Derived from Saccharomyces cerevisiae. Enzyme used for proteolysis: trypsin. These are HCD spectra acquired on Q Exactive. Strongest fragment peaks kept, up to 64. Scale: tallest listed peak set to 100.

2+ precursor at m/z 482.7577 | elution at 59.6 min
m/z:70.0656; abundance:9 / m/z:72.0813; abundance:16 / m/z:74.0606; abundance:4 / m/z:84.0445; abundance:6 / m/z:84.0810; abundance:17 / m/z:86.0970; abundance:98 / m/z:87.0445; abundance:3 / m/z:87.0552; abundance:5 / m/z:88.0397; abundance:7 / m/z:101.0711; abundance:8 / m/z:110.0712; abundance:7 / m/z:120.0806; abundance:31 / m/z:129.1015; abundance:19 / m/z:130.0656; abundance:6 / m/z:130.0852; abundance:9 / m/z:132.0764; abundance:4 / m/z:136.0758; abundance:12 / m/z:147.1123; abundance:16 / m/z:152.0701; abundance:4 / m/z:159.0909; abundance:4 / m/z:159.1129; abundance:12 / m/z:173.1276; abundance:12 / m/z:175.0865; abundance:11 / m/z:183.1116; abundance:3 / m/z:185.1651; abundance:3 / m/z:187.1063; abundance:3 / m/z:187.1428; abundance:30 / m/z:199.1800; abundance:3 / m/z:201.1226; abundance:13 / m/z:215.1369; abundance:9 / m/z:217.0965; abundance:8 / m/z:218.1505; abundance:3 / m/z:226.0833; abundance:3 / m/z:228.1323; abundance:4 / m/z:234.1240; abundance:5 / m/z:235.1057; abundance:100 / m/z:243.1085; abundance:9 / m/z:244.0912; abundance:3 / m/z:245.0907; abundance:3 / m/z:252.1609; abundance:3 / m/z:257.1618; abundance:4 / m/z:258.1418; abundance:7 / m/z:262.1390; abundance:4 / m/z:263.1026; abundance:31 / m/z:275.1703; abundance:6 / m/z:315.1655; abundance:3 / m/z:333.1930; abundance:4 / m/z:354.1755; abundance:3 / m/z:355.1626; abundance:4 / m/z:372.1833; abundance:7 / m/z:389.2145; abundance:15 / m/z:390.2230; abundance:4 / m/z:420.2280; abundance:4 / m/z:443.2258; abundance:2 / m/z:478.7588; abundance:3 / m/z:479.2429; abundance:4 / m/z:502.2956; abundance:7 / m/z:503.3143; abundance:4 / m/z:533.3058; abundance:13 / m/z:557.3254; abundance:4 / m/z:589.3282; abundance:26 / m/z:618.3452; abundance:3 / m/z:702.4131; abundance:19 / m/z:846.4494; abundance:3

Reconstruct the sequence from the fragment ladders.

Precursor m/z 482.7577, charge 2+, neutral mass 963.501 Da.

y series, C-terminal end first, starting from the mass of water plus a proton (19.018):
y1 147.1123: +128.0945 = K
y2 275.1703: +128.0580 = Q
y3 389.2145: +114.0442 = N
y4 502.2956: +113.0811 = L/I
y5 589.3282: +87.0326 = S
y6 702.4131: +113.0849 = L/I
From the final y ion to the whole peptide (MH+): 262.10 = maybe D + F, or M + M; order not shown

Putting the steps together: [gap 262.10]LSLNQK. This is not a full sequence. I and L are not distinguished.

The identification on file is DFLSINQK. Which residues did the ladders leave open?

262.10 = DF (calculated 262.095)
The whole peptide comes to 963.503 Da, against 963.501 measured.

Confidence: secure, 99%
Fragment annotation:
  147.1123 y_1
  275.1703 y_2
  389.2145 y_3
  502.2956 y_4
  589.3282 y_5
  702.4131 y_6
  263.1026 b_2
  129.1015 y_1-H2O
  130.0852 y_1-NH3
  257.1618 y_2-H2O
  258.1418 y_2-NH3
  372.1833 y_3-NH3
  245.0907 b_2-H2O
  88.0397 a_1
  235.1057 a_2
  173.1276 internal-LS-CO
  183.1116 internal-LS-H2O
  201.1226 internal-LS
  228.1323 internal-IN
  243.1085 internal-NQ
  315.1655 internal-SIN
  443.2258 internal-SINQ
  84.0445 imm. Q-NH3
  84.0810 imm. K-NH3
  86.0970 imm. L/I
  87.0552 imm. N
  101.0711 imm. Q
  120.0806 imm. F